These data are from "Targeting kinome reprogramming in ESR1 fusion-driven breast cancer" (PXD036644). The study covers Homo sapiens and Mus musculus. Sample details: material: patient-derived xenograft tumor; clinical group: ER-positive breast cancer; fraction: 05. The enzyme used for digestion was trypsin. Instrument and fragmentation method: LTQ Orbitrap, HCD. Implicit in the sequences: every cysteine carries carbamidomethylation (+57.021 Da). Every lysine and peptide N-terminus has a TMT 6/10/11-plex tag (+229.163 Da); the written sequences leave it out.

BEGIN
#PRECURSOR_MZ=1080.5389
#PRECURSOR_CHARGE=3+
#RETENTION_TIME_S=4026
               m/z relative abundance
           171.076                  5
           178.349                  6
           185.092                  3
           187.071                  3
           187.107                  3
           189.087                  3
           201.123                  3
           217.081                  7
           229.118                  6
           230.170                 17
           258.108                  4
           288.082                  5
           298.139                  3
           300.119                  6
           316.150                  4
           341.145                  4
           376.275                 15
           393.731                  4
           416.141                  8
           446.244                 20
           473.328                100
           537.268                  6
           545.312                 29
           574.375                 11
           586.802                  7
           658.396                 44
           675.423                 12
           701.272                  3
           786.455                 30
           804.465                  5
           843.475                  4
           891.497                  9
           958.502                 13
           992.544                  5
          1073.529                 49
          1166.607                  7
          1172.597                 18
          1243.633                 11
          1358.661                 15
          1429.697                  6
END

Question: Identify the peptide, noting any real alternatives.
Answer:
1) TDVIQGDDVADATSEVEVSSTSETTPK, confident, 99%

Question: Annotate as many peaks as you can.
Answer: y1 (376.275), y2 (473.328), y3 (574.375), y4 (675.423), y5 (804.465), y6 (891.497), y7 (992.544), y9 (1166.607), b2 (446.244), b3 (545.312), b4 (658.396), b5 (786.455), b6 (843.475), b7 (958.502), b8 (1073.529), b9 (1172.597), b10 (1243.633), b11 (1358.661), b12 (1429.697), y5-H2O^2 (393.731), int(TS-H2O) (171.076), int(AD) (187.071), int(VS) (187.107), int(TS) (189.087), int(EV-CO) (201.123), int(SE) (217.081), int(EV) (229.118), int(ADA) (258.108), int(GDD) (288.082), int(SEV-H2O) (298.139), int(SEV) (316.150), int(QGDD) (416.141), whole tag (230.170)

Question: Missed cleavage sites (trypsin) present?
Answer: Count: 0.

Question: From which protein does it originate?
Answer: E3 SUMO-protein ligase RanBP2 (RANBP2, P49792, Homo sapiens), residues 2480 to 2506.